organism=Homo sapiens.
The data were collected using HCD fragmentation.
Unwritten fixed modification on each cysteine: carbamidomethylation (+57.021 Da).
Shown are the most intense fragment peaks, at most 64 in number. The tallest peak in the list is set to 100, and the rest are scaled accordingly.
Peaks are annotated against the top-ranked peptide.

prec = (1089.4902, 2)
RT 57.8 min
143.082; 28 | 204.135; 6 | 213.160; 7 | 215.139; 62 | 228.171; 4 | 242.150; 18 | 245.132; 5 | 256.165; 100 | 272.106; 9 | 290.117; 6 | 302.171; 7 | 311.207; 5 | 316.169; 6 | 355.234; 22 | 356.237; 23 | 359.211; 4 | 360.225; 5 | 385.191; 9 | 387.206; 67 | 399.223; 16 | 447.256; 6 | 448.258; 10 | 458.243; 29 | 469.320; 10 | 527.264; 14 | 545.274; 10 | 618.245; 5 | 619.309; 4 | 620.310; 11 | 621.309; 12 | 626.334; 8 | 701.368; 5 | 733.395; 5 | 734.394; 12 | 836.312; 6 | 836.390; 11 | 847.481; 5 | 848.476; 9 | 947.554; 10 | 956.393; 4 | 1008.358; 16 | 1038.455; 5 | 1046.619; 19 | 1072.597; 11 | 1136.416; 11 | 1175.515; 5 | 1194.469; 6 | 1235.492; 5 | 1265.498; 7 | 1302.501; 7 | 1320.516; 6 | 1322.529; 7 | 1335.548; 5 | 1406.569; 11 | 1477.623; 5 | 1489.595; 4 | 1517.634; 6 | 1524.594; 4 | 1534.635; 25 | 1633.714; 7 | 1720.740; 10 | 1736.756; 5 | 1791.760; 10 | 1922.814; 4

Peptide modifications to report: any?
Yes, this peptide has carbamylation on the N-terminus.

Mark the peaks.
215.139: y2; 302.171: y3; 399.223: y4; 836.390: y8; 1038.455: y10; 1175.515: y11; 1335.548: y12; 1406.569: y13; 1477.623: y14; 1534.635: y15; 1633.714: y16; 1720.740: y17; 1791.760: y18; 1922.814: y19; 143.082: b1; 256.165: b2; 387.206: b3; 458.243: b4; 545.274: b5; 701.368: b7; 527.264: b5-H2O; 626.334: b6-H2O; 228.171: a2; 359.211: a3; 245.132: int. LM; 272.106: int. MAS-H2O; 290.117: int. MAS; 316.169: int. LMA

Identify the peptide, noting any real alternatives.
  (carb)-VLMASVGAACHSDHGDQPSPV - 99%

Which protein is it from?
Selenocysteine lyase (SCLY, Q96I15), residues 379 to 399.

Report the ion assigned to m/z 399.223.
The peak at m/z 399.223 is assigned to y4, which represents the last 4 residues (PSPV), charge 1+.

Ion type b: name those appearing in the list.
b1, b2, b3, b4, b5 and b7.

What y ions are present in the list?
y2, y3, y4, y8, y10, y11, y12, y13, y14, y15, y16, y17, y18 and y19.